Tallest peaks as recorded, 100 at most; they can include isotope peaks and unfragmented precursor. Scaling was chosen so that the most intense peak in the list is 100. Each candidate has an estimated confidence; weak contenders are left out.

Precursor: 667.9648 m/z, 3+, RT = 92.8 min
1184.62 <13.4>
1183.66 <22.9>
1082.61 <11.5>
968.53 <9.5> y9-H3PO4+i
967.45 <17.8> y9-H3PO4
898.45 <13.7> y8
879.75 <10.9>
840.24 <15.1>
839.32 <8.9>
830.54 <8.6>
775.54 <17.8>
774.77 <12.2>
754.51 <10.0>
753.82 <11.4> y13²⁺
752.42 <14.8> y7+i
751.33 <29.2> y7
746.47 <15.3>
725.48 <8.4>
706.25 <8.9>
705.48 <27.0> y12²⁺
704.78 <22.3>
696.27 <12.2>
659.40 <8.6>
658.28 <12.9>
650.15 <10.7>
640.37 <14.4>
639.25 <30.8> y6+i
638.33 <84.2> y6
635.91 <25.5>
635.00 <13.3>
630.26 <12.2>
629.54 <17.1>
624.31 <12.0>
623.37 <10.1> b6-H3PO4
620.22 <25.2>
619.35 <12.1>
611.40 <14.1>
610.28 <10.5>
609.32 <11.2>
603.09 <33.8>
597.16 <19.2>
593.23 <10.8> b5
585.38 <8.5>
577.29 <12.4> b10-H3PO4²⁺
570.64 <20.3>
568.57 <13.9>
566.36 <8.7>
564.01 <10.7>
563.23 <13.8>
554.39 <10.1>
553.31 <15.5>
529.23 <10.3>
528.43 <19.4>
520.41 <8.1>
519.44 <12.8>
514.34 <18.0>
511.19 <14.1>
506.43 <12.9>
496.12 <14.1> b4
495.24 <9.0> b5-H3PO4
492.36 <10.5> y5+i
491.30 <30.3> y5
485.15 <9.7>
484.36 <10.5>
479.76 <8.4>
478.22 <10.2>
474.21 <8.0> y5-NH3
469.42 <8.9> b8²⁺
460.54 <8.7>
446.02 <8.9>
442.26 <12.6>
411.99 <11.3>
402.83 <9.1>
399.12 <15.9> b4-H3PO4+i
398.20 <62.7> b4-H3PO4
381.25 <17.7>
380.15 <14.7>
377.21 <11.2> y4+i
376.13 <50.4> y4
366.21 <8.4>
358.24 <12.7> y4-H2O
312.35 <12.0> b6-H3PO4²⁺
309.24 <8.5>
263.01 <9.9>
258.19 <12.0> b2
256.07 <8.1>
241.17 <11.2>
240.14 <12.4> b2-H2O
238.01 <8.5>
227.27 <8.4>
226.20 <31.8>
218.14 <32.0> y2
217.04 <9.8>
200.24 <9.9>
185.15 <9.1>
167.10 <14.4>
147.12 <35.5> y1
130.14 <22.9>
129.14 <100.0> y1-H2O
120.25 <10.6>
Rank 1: KEGT(ph)PKTDS(ph)FIFDGTAK - probable, 95%
Formula: C82H130N20O34P2
Monoisotopic mass: 2000.8534 Da
Stretches of unproven order: K1-E2, G3-T4, K6-D8, G14-T15

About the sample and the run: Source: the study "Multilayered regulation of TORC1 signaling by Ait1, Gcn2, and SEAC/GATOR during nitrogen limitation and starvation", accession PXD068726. Derived from Saccharomyces cerevisiae. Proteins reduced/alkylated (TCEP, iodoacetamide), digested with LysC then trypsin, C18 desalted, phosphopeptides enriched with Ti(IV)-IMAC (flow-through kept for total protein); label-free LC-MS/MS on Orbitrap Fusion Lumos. For digestion, trypsin was used. Instrument = Orbitrap Fusion Lumos. MS2 resolution: low (0.5 m/z tolerance).